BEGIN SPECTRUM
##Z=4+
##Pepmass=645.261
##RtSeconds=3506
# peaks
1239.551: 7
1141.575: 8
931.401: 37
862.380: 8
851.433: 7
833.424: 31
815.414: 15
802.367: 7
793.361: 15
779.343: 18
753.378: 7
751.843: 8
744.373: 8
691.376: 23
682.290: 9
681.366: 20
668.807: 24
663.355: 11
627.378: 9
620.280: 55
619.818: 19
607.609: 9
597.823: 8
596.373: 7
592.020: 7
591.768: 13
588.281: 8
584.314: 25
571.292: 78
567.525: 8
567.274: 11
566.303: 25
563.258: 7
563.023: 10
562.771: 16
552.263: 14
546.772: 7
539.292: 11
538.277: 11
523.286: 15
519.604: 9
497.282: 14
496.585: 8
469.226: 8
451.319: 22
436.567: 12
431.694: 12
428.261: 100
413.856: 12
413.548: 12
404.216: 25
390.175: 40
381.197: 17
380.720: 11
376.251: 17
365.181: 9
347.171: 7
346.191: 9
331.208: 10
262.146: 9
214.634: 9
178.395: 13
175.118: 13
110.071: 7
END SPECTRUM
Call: (tmtpro)-AM(ox)VS(ph)PFHS(ph)PPST(ph)PSS(ph)PGVR [highly likely, 95%]
Modified residues: a TMTpro tag on the N-terminus, oxidation on M2, phosphorylation on S4, phosphorylation on S8, phosphorylation on T12 and phosphorylation on S15 | Calculated monoisotopic mass: 2577.0139 Da | Matched intensity: 41% | Protein match: CapZ-interacting protein (RCSD1, Q6JBY9) | Residues: 113-131 | Order taken from the database: V3-T12, S14-S15, G17-V18
Interpreted peaks: 428.261 [y(4)] | 620.280 [b(8)-H3PO4++] | 390.175 [y(7)++] | 584.314 [y(6)-H3PO4] | 668.807 [b(9)-H3PO4++] | 691.376 [b(4)-H3PO4] | 681.366 [y(7)-H3PO4] | 779.343 [y(7)] | 376.251 [b(1)] | 523.286 [b(2)] | 497.282 [y(5)-H3PO4] | 175.118 [y(1)] | 431.694 [y(8)-H3PO4++] | 331.208 [y(3)] | 214.634 [y(4)++] | 682.290 [y(6)] | 862.380 [y(8)-H3PO4] | 1239.551 [b(8)-H3PO4] | 110.071 [imm(H)]

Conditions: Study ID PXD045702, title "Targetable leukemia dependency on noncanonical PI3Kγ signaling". The origin of the sample is Homo sapiens. Recorded for this sample: extract: phosphopeptide enrichment (Fe-NTA). Protease used: trypsin. Spectra from Orbitrap Fusion Lumos, fragmentation method HCD.